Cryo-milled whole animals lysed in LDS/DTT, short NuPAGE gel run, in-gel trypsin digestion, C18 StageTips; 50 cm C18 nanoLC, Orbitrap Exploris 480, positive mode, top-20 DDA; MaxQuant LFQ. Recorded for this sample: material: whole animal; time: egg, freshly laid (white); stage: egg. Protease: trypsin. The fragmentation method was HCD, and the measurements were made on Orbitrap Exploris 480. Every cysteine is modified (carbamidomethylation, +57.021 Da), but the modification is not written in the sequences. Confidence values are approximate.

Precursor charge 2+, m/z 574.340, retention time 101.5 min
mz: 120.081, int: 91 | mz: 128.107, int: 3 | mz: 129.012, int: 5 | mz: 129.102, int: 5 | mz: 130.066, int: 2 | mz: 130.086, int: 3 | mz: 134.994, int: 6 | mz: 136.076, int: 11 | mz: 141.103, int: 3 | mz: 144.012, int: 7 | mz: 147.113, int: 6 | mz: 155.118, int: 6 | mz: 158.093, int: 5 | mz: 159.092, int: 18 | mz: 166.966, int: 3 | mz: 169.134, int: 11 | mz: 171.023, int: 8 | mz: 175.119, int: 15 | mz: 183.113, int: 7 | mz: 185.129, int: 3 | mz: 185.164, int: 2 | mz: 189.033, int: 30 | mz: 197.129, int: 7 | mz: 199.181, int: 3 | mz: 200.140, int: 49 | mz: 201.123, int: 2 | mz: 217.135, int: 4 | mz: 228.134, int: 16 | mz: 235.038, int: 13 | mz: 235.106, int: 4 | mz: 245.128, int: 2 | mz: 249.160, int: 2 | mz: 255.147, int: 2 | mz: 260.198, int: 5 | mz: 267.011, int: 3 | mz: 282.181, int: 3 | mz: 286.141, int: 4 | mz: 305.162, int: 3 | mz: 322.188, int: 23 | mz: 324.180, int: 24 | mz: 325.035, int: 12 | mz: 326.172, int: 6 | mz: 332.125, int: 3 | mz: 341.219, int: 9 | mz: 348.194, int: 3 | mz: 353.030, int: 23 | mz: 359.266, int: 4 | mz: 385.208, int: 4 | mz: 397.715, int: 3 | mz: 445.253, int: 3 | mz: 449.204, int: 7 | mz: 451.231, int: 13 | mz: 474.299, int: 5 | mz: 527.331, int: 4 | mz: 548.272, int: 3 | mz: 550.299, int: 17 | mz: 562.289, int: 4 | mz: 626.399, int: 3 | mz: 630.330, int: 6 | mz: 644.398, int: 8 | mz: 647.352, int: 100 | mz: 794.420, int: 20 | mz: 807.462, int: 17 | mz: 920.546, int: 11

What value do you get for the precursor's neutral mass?
Evaluating 2 × (m/z − 1.00728) gives 1146.665 Da.

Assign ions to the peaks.
mz,ion
147.113,y1 +K
260.198,y2 +L
359.266,y3 +V
644.398,y6 +AVD
807.462,y7 +Y
920.546,y8 +L
228.134,b2 +NL
341.219,b3 +L
129.102,y1-H2O
130.086,y1-NH3
200.140,a2
286.141,AVD internal
348.194,LYA internal
385.208,AVDV internal
449.204,YAVD internal
136.076,Y immonium

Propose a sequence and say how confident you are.
NLLYAVDVLK (confidence 0.99)

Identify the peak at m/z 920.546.
The peak at m/z 920.546 comes from y8, that is, the last 8 residues (LYAVDVLK), charge 1+.

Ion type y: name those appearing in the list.
y1, y2, y3, y6, y7 and y8.